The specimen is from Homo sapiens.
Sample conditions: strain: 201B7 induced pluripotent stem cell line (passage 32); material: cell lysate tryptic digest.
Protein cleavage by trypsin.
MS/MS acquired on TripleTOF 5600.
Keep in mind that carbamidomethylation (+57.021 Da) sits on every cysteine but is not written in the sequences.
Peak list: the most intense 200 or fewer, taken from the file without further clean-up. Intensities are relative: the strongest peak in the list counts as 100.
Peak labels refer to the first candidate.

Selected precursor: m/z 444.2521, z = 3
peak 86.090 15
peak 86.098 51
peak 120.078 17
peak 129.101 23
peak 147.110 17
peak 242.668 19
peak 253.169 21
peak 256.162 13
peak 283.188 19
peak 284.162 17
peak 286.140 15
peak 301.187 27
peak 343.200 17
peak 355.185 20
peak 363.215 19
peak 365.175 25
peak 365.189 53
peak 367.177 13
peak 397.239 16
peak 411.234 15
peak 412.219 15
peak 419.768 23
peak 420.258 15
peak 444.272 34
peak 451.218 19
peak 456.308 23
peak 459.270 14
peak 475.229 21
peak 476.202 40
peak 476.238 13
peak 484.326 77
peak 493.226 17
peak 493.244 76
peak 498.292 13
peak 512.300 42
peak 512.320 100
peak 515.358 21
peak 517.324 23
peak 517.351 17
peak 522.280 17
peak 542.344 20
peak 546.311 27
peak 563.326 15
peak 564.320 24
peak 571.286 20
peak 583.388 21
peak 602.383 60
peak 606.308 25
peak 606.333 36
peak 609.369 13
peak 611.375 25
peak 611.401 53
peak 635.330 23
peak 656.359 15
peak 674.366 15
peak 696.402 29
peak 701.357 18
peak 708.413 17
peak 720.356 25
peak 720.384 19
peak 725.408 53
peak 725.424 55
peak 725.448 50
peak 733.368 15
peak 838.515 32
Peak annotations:
147.110,y1+
365.189,y3+
493.244,y4+
606.333,y5+
720.384,y6+
512.320,b4+
725.424,b6+
363.215,b6++
838.515,b7+
419.768,b7++
129.101,y1-H2O+
301.187,y3-CH4SO+
522.280,y9-H2O++
253.169,b2-NH3+
708.413,b6-NH3+
484.326,a4+
86.098,imm. L/I
Putative IDs:
- LRLEVNLQAM[+15.9949]K | near certain, 99%
Theoretical neutral mass: 1329.7439 Da; Taxon: Homo sapiens; Residues whose order the peaks leave open: L1-E4, A9-M10